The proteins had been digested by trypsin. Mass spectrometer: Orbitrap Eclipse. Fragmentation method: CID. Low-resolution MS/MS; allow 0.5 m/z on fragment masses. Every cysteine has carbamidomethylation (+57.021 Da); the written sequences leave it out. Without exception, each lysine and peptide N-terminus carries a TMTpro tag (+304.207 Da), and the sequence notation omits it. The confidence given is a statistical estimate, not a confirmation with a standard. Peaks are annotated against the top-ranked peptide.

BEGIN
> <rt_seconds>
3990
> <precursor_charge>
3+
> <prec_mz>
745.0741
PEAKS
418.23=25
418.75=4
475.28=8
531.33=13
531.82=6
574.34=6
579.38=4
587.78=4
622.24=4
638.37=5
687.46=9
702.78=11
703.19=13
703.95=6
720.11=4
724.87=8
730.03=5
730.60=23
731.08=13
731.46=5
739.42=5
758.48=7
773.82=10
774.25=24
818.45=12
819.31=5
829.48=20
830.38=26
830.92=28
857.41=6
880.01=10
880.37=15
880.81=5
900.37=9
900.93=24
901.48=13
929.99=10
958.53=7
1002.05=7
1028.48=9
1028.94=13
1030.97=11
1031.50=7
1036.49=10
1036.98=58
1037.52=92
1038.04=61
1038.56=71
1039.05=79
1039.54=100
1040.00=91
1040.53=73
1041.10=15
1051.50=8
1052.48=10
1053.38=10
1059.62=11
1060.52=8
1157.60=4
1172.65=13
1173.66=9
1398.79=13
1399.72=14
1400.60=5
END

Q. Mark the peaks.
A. b5^2 (418.23); y5 (475.28); b7^2 (531.33); y6 (574.34); b8^2 (587.78); b3 (622.24); b9^2 (638.37); y7 (687.46); b10^2 (703.19); precursor-18^3 (739.42); y8 (758.48); b12^2 (774.25); b5-17 (818.45); b5-17 isotope (819.31); y9 (829.48); b13^2 (830.92); b14^2 (880.37); y18^2 (900.93); b15^2 (929.99); y10 (958.53); y11 (1059.62); y11 isotope (1060.52); b8-17 (1157.60); y12 (1172.65); y12 isotope (1173.66); y14 (1398.79); y14 isotope (1399.72)

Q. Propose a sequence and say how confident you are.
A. ESTGRPELTEAAIVVSGGR (near certain, 99%)

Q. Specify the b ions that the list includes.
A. b3, b5, b7, b8, b9, b10, b12, b13, b14 and b15.

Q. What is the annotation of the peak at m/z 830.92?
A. Peak at m/z 830.92, assigned b13^2: the first 13 residues (ESTGRPELTEAAI), charge 2+.